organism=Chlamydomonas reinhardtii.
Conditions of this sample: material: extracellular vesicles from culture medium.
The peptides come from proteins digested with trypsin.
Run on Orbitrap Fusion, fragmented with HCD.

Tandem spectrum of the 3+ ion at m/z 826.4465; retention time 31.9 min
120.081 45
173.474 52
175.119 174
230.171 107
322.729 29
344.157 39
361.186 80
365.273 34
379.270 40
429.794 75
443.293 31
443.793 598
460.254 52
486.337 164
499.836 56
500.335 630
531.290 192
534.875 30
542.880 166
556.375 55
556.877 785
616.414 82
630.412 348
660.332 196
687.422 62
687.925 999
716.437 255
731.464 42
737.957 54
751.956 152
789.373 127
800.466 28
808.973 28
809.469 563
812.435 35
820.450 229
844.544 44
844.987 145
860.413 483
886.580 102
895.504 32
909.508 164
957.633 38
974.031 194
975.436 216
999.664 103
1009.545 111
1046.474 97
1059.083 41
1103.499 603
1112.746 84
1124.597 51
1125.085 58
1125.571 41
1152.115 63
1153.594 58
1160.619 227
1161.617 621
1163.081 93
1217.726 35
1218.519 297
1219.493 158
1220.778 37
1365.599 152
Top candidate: (+229.16)-GK(+229.16)LELLFDGADAEEAVGER, probability 0.99
Modifications: a TMT 6/10/11-plex tag on the N-terminus and a TMT 6/10/11-plex tag on K2; Elemental formula: C103[13C]8H179N25[15N]2O36; Precursor error: -1.5 ppm; Share of listed intensity explained: 78%; Cleavages seen: 16 of 18; From protein: Uncharacterized protein (CHLRE_01g050700v5, A0A2K3E810); Species: Chlamydomonas reinhardtii; Measured neutral mass: 2476.318 Da; Residues whose order the peaks leave open: G1-K2, G17-E18
Annotated peaks: 120.081 [F immonium]; 175.119 [y1+]; 230.171 [cleaved tag]; 322.729 [b2++]; 344.157 [y3-NH3+]; 361.186 [y3+]; 379.270 [b3++]; 443.793 [b4++]; 460.254 [y4+]; 500.335 [b5++]; 531.290 [y5+]; 556.877 [b6++]; 630.412 [b7++]; 660.332 [y6+]; 687.925 [b8++]; 716.437 [b9++]; 751.956 [b10++]; 789.373 [y7+]; 800.466 [b11-H2O++]; 809.469 [b11++]; 820.450 [prec-H2O+++]; 844.987 [b12++]; 860.413 [y8+]; 886.580 [b4+]; 909.508 [b13++]; 974.031 [b14++]; 975.436 [y9+]; 999.664 [b5+]; 1009.545 [b15++]; 1046.474 [y10+]; 1059.083 [b16++]; 1103.499 [y11+]; 1112.746 [b6+]; 1152.115 [b18++]; 1218.519 [y12+]; 1365.599 [y13+]